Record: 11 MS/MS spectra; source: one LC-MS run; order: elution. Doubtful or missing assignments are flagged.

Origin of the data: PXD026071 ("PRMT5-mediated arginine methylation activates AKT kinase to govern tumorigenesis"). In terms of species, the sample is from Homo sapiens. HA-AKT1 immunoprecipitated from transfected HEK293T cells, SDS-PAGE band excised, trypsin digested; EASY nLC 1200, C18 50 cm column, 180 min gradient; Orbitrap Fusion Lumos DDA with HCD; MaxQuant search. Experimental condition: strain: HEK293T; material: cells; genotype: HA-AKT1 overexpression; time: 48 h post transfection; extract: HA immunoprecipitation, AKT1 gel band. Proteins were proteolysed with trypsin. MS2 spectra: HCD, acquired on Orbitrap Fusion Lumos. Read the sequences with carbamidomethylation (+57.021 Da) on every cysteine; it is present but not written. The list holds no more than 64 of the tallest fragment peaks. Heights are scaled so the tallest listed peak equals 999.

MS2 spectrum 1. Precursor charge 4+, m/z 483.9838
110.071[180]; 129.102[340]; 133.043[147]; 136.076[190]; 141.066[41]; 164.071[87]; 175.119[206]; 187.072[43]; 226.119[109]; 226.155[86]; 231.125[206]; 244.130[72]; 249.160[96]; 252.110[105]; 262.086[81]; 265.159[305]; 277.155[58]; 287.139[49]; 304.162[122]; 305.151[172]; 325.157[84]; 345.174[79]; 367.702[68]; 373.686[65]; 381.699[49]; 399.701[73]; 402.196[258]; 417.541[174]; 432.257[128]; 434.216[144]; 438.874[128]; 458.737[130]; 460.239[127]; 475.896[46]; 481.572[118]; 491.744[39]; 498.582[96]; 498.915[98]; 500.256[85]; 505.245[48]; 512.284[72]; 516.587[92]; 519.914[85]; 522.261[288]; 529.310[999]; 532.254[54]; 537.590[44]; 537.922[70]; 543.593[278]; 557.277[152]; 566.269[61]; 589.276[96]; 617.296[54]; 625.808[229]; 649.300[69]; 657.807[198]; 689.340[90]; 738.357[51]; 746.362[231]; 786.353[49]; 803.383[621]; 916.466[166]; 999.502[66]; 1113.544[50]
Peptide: YIADK[Formyl]HNM[Oxidation]LGGCPKER
Certainty: 0.50
Could also be: [Formyl]-YIADKHNM[Oxidation]LGGCPKER (prob. 0.35); something else (prob. 0.15)
The fragments leave the site open.
Protein: Glutathione S-transferase class-mu 26 kDa isozyme (P08515); Measured neutral mass: 1931.906 Da
Assignments (best match): y4 (529.310); y7 (803.383); y4 2+ (265.159); y7 2+ (402.196); y6 (746.362); y11-CH4SO 2+ (625.808); y1 (175.119); y11 2+ (657.807); imm(Y) (136.076); imm(H) (110.071); y8 (916.466); y10-CH4SO 2+ (557.277); imm(C(cam)) (133.043); y8 2+ (458.737); y3 (432.257); y11 3+ (438.874); y2 (304.162); internal HN (252.110); y10 2+ (589.276); a2 (249.160); y5 (689.340); internal PK (226.155); y9-CH4SO 2+ (500.256); internal NM[Oxidation] (262.086); y5 2+ (345.174); y4-NH3 (512.284); y11-NH3 2+ (649.300); y9-CH4SO (999.502); y6 2+ (373.686); b2 (277.155); y9 2+ (532.254); b6-H2O (738.357); y10-CH4SO (1113.544); y7-NH3 (786.353); internal AD (187.072)

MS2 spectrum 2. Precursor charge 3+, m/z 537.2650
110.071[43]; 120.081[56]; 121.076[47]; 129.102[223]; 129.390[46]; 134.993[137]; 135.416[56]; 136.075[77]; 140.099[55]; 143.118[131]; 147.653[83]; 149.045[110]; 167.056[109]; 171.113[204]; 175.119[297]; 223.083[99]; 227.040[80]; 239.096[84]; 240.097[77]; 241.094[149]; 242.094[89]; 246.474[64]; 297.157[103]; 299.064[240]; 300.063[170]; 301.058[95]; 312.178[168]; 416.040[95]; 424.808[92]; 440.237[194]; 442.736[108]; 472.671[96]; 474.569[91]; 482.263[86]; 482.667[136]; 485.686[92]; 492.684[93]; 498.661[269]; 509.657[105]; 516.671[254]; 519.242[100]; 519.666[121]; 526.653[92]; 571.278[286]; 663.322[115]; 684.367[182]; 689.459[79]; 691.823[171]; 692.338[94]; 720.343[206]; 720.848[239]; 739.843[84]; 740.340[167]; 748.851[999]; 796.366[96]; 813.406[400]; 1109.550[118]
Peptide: LGGGSED[Dehydrated]AKEIMQHR
Certainty: 0.80
Could also be: something else (prob. 0.20)
Measured neutral mass: 1608.773 Da
Assignments: y14 2+ (748.851); y6 (813.406); y1 (175.119); y4 (571.278); y13 2+ 13C (720.848); y13 2+ (720.343); b2 (171.113); y3 (440.237); y5 (684.367); y12 2+ (691.823); y2 (312.178); y14-NH3 2+ (740.340); a2 (143.118); y9 (1109.550); y11 2+ (663.322); internal D[Dehydrated]AK (297.157); y14-H2O 2+ (739.843); imm(H) (110.071)

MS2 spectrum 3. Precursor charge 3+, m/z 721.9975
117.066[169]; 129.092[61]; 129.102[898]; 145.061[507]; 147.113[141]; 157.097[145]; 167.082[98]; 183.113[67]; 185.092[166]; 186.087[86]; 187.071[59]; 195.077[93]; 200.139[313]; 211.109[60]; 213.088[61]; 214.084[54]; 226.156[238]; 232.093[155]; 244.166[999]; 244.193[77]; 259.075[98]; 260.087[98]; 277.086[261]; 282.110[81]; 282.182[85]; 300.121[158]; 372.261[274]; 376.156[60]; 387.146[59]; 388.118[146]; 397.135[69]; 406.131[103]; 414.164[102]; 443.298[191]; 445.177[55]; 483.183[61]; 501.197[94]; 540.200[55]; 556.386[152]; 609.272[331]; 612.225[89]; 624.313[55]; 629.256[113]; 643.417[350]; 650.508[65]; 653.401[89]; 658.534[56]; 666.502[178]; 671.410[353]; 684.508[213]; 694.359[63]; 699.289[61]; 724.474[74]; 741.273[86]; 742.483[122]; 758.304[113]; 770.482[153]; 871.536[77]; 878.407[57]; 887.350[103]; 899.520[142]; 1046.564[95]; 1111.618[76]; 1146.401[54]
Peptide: SGSPSDNSGAEEM[Oxidation]EVS[Formyl]LAKPK
Certainty: 0.85
Could also be: something else (prob. 0.15)
Mass error: +3.2 ppm; Protein: RAC-alpha serine/threonine-protein kinase (AKT1, P31749); Measured neutral mass: 2162.971 Da
Assignments: y2 (244.166); y1-H2O (129.102); b2 (145.061); y6 (671.410); y3 (372.261); y2-H2O (226.156); y4 (443.298); a2 (117.066); internal PSD (300.121); b3 (232.093); y7 (770.482); y5 (556.386); internal EEM[Oxidation]-H2O (388.118); y8 (899.520); y1 (147.113); internal EEM[Oxidation] (406.131); internal PSDN (414.164); y9 (1046.564); internal PSDNS (501.197); y6-H2O (653.401); internal PSD-H2O (282.110); internal M[Oxidation]EV (376.156); b3-H2O (214.084)

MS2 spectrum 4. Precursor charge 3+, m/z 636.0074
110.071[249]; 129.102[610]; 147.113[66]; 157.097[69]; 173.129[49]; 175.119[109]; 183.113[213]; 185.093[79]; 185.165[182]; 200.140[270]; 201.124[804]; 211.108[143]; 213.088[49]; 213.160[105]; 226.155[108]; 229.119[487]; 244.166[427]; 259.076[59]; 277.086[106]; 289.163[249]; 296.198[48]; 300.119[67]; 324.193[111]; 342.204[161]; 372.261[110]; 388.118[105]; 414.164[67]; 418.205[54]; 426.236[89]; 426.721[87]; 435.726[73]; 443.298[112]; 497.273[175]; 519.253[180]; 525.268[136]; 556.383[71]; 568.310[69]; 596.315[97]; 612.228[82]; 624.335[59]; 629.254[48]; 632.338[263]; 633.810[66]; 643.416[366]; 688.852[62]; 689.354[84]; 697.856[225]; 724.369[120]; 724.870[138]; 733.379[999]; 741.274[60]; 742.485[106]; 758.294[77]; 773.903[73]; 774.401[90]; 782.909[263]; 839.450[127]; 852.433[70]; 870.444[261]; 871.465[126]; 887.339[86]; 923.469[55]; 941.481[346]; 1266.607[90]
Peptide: EVIVAKD[Dehydrated]EVAHTLTENR
Certainty: 0.80
Could also be: EVIVAKDE[Dehydrated]VAHTLTENR (prob. 0.05); something else (prob. 0.15)
The fragments leave the site open.
Protein: RAC-alpha serine/threonine-protein kinase (AKT1, P31749); Measured neutral mass: 1905.000 Da
Assignments (best match): y6 (733.379); a2 (201.124); b2 (229.119); y8 (941.481); internal AK (200.140); y5 (632.338); y14 2+ (782.909); y7 (870.444); imm(H) (110.071); y2 (289.163); y12 2+ (697.856); internal VI-CO (185.165); y4 (519.253); b3 (342.204); b2-H2O (211.108); y13-H2O 2+ 13C (724.870); y15 2+ (839.450); y13-H2O 2+ (724.369); b3-H2O (324.193); y1 (175.119); internal VI (213.160); y11 (1266.607); y14-NH3 2+ (774.401); y7-H2O 2+ (426.721); y12-H2O 2+ 13C (689.354); y14-H2O 2+ (773.903); y7 2+ (435.726); y7-H2O (852.433); y11 2+ (633.810); y12-H2O 2+ (688.852); y8-H2O (923.469); y3 (418.205)

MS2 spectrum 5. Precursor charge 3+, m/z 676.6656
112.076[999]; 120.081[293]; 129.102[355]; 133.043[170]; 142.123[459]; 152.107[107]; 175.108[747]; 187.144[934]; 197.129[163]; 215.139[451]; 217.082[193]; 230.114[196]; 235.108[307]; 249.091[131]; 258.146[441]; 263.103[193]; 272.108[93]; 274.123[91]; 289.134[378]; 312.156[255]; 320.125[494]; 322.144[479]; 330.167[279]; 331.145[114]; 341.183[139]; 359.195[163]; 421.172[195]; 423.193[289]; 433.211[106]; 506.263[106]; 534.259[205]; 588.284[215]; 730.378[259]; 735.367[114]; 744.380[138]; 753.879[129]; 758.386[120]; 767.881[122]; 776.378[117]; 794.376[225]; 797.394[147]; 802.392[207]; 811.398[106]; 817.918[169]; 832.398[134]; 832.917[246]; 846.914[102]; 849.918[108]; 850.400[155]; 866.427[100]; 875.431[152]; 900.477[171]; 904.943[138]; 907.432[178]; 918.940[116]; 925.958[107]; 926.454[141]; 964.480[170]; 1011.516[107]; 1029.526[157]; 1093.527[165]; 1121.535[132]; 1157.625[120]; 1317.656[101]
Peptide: none found
Measured neutral mass: 2026.975 Da

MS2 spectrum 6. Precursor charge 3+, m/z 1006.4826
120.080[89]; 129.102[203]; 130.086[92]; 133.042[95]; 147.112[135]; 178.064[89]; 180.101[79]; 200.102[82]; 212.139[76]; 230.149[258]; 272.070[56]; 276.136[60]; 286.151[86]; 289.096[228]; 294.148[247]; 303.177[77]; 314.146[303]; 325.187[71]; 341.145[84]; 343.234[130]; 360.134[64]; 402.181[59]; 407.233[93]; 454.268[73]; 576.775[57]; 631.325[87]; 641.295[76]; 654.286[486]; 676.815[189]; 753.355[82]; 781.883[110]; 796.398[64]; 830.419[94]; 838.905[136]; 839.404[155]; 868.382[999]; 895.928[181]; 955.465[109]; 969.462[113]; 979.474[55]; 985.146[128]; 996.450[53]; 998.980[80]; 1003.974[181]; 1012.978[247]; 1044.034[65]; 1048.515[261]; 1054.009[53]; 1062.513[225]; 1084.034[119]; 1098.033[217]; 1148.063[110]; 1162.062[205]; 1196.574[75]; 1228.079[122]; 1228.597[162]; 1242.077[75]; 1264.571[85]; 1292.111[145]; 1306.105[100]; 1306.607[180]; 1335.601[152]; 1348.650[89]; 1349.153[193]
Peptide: [Formyl]-ERPQDVDQREAPLNNFSVAQCQLM[Oxidation]K
Certainty: 0.75
Could also be: something else (prob. 0.25)
Measured neutral mass: 3016.426 Da
Assignments: b7 (868.382); b5 (654.286); b2 (314.146); y2-CH4SO (230.149); b17 2+ (1012.978); y2 (294.148); internal QC (289.096); b18 2+ (1062.513); b19 2+ (1098.033); b20 2+ (1162.062); y1-H2O (129.102); b11 2+ (676.815); b17-H2O 2+ (1003.974); b15 2+ (895.928); b22 2+ 13C (1306.607); b14 2+ 13C (839.404); b11-NH3 (1335.601); b14 2+ (838.905); y1 (147.112); y3-CH4SO (343.234); precursor-CH4SO 3+ (985.146); b16 2+ (969.462); b13 2+ (781.883); b22 2+ (1306.105); imm(C(cam)) (133.042); y7-CH4SO (830.419); y3 (407.233); y1-NH3 (130.086); imm(F) (120.080); y5-CH4SO (631.325); a2 (286.151); internal PQD (341.145); b6 (753.355); internal AQ (200.102); b10 2+ (641.295); b21 2+ (1242.077); internal PLN (325.187); internal AQC (360.134); y2-H2O (276.136); internal CQL (402.181); b9 2+ (576.775); b8 (996.450)

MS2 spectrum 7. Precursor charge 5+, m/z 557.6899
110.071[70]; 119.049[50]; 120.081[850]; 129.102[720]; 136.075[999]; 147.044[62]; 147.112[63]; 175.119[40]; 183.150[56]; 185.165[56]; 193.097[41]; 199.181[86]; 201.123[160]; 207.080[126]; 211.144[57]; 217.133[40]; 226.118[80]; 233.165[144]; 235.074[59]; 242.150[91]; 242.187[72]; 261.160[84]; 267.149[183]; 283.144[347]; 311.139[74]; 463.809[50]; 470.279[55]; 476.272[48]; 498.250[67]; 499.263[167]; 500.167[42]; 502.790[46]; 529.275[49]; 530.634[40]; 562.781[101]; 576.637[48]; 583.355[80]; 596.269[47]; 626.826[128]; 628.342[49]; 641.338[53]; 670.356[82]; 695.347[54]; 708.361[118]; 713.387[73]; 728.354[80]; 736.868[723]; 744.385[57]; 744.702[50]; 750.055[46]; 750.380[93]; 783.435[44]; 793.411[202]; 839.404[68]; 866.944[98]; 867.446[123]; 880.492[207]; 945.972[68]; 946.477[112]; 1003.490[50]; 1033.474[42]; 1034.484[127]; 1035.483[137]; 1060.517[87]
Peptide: YFLLKNDGTFIGYKERPQDVD[Dehydrated]QR
Certainty: 0.85
Could also be: something else (prob. 0.15)
Mass error: +3.6 ppm; Protein: RAC-alpha serine/threonine-protein kinase (AKT1, P31749); Measured neutral mass: 2783.413 Da
Assignments: imm(Y) (136.075); imm(F) (120.081); y12 2+ (736.868); a2 (283.144); y13 2+ (793.411); y4 (499.263); internal FL-CO (233.165); y10 2+ (626.826); y14 2+ 13C (867.446); y11 2+ (708.361); y16 2+ 13C (946.477); y9 2+ (562.781); y14 2+ (866.944); y18 2+ (1060.517); internal FL (261.160); internal PQ (226.118); y12-NH3 2+ (728.354); b2 (311.139); internal LK (242.187); y16 2+ (945.972); y7 (839.404); y8 2+ (498.250); y17 2+ (1003.490); y13 3+ (529.275); y19 3+ (750.055); y1 (175.119)

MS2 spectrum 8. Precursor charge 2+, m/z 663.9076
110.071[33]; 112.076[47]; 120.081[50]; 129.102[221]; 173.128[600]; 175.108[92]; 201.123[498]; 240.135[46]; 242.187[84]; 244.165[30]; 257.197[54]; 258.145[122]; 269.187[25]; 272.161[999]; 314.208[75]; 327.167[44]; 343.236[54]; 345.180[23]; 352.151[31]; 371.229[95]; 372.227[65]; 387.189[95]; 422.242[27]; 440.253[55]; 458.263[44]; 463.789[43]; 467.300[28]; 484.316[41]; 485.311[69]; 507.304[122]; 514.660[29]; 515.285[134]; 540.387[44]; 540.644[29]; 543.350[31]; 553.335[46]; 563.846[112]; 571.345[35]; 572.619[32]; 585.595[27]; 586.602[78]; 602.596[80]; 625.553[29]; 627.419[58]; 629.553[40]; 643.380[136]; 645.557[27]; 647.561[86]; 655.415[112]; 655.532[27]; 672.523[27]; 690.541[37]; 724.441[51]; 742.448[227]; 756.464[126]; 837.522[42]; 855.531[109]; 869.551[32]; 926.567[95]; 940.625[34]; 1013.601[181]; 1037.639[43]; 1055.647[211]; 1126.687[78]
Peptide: not identified
Measured neutral mass: 1325.801 Da

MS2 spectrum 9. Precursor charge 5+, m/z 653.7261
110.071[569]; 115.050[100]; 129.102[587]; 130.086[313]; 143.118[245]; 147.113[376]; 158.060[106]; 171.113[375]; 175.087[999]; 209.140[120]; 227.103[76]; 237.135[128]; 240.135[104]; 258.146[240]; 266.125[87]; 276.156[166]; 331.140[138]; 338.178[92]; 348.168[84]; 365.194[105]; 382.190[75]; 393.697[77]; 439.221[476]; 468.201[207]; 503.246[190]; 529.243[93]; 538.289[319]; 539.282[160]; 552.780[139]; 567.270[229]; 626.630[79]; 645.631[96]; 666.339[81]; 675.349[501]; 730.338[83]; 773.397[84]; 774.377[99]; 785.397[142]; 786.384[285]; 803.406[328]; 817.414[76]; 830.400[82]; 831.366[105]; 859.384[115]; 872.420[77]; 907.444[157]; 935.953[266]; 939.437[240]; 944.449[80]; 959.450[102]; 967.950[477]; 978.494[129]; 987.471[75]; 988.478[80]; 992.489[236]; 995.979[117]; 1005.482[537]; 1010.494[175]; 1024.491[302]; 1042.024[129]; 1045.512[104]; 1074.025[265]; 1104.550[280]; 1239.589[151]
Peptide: LGGGSEDAKEIM[Oxidation]QHRFFAGIVW[Oxidation]QHVYEK
Certainty: 0.40
Could also be: something else (prob. 0.60)
Measured neutral mass: 3263.594 Da
Assignments: y1-H2O (129.102); imm(H) (110.071); y7 (1005.482); y5 (675.349); y3 (439.221); y1 (147.113); b2 (171.113); y6 (803.406); y4 (538.289); y1-NH3 (130.086); b19 2+ (1024.491); y6-NH3 (786.384); y8 (1104.550); a2 (143.118); y2-H2O (258.146); internal VW[Oxidation]QH (567.270); internal W[Oxidation]QH (468.201); y7 2+ (503.246); y2 (276.156); y6-H2O (785.397); y8 2+ (552.780); internal W[Oxidation]Q (331.140); internal HV (237.135); internal HV-CO (209.140); b18 2+ (995.979); internal QHV (365.194); internal GG (115.050); internal HVYE (529.243); y5 2+ (338.178); internal QH (266.125); y7-H2O 13C (988.478); y6-NH3 2+ (393.697); y19 3+ (817.414); y7-H2O (987.471)

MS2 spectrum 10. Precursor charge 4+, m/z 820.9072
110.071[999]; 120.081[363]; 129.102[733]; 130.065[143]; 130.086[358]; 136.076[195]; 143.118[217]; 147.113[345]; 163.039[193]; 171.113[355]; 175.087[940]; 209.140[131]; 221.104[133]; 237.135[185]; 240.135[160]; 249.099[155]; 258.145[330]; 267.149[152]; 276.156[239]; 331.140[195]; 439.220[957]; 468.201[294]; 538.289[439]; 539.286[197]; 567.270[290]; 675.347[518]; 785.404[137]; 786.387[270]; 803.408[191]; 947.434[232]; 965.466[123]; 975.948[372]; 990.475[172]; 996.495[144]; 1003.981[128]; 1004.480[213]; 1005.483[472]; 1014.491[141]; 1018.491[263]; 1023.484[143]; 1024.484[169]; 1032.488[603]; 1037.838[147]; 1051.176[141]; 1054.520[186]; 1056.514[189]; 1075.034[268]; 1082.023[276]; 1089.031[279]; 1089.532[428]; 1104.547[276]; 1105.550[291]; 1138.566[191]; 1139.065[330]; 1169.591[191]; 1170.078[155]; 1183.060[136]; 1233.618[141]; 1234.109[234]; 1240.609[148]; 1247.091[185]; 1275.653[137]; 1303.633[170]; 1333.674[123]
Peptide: LGGGSEDAKEIM[Oxidation]QHRFFAGIVW[Dioxidation]QHVYEK
Certainty: 0.35
Could also be: something else (prob. 0.65)
Measured neutral mass: 3279.600 Da
Assignments: imm(H) (110.071); y3 (439.220); y1-H2O (129.102); y5 (675.347); y4 (538.289); imm(F) (120.081); y1-NH3 (130.086); b2 (171.113); y1 (147.113); y2-H2O (258.145); y6-NH3 (786.387); y25 3+ (1018.491); y2 (276.156); a2 (143.118); imm(Y) (136.076); y6 (803.408); y27 3+ (1056.514); b23 2+ (1303.633); b19 2+ (1024.484); b4-H2O (267.149); y9 (1233.618); y6-H2O (785.404)

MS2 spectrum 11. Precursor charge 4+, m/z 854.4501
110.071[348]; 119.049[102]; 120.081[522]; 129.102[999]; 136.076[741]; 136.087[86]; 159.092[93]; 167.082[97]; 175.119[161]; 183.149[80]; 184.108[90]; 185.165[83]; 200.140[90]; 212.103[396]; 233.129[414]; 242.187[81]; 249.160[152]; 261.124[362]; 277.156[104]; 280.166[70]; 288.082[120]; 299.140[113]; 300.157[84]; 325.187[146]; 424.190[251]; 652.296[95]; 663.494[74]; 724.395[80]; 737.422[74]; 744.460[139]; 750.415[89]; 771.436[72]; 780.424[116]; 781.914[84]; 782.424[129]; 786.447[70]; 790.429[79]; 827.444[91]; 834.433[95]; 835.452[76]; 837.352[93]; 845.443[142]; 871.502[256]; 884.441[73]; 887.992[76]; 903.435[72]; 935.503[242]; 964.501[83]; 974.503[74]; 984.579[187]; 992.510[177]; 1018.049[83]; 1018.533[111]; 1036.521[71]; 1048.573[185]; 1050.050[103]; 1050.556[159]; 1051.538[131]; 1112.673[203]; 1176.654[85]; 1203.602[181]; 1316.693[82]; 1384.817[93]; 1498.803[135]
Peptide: unassigned
Measured neutral mass: 3413.771 Da